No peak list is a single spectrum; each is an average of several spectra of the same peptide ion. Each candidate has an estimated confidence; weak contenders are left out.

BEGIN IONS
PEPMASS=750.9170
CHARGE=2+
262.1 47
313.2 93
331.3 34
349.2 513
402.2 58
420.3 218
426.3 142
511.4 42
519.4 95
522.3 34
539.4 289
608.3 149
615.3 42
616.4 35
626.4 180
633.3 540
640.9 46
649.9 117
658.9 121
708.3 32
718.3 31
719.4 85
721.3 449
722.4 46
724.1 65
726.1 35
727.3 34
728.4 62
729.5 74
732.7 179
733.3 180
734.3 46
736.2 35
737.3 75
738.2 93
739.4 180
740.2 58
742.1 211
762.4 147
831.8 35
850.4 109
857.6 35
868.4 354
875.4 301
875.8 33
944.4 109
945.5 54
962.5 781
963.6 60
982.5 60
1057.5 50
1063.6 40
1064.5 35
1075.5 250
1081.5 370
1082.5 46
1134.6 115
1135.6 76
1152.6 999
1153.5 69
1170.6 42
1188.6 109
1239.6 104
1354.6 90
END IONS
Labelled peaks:
  262.1 y2+
  349.2 y3+
  420.3 y4+
  519.4 y5+
  633.3 y6+
  762.4 y7+
  875.4 y8+
  962.5 y9+
  1075.5 y10+
  1188.6 y11+
  658.9 y12++
  313.2 b3+
  426.3 b4+
  539.4 b5+
  626.4 b6+
  739.4 b7+
  868.4 b8+
  982.5 b9+
  1081.5 b10+
  1152.6 b11+
  1239.6 b12+
  1354.6 b13+
  402.2 y4-H2O+
  615.3 y6-H2O+
  944.4 y9-H2O+
  1057.5 y10-H2O+
  1170.6 y11-H2O+
  649.9 y12-H2O++
  522.3 b5-NH3+
  608.3 b6-H2O+
  850.4 b8-H2O+
  1063.6 b10-H2O+
  1134.6 b11-H2O+
  511.4 a5+
  742.1 precursor-H2O++
  963.6 y9+ 13C
  1082.5 b10+ 13C
  1153.5 b11+ 13C
Possible sequences:
- AIQILSLENVASDK (firm, 99%)
Modifications: none | Chemical formula: C65H113N17O23 | Calculated monoisotopic mass: 1499.8195 Da | Protein: Monothiol glutaredoxin-5, mitochondrial (grx5, Q9HDW8) | Location: 57-70 | Organism: Schizosaccharomyces pombe

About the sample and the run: This one is from Schizosaccharomyces pombe. The method of fragmentation was CID. Expect fragment mass errors of up to 0.5 m/z.